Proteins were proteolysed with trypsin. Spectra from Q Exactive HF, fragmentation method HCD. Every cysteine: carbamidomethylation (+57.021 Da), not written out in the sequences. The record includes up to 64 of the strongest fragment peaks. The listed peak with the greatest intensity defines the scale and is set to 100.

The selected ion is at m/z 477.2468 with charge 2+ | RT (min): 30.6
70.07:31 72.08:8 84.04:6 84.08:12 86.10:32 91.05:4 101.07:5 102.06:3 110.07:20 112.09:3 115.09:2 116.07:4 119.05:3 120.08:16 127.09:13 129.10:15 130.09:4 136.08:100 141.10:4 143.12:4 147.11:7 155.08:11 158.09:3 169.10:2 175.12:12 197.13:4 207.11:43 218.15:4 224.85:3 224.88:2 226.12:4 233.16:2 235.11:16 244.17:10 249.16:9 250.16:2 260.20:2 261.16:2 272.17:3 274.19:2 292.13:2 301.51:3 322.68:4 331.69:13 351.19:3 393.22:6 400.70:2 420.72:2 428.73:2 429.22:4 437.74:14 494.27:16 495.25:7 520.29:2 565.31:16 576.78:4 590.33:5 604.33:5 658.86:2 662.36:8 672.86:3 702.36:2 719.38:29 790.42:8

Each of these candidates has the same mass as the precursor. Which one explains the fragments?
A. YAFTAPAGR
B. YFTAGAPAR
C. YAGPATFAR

C = YAGPATFAR. Matches (b and y ions) = 4 for A, 2 for B and 10 for C.

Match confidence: very high, 99%
Matched peaks: y1+ at 175.12, y3+ at 393.22, y4+ at 494.27, y5+ at 565.31, y6+ at 662.36, y6++ at 331.69, y7+ at 719.38, y8+ at 790.42, b2+ at 235.11, b3+ at 292.13, y1-NH3+ at 158.09, y6-H2O++ at 322.68, y7-NH3+ at 702.36, y7-H2O++ at 351.19, a2+ at 207.11, internal GP-CO at 127.09, internal PA-CO at 141.10, internal GP at 155.08, internal PA at 169.10, internal AGP at 226.12, imm. P at 70.07, imm. R-NH3 at 112.09, imm. F at 120.08, imm. Y at 136.08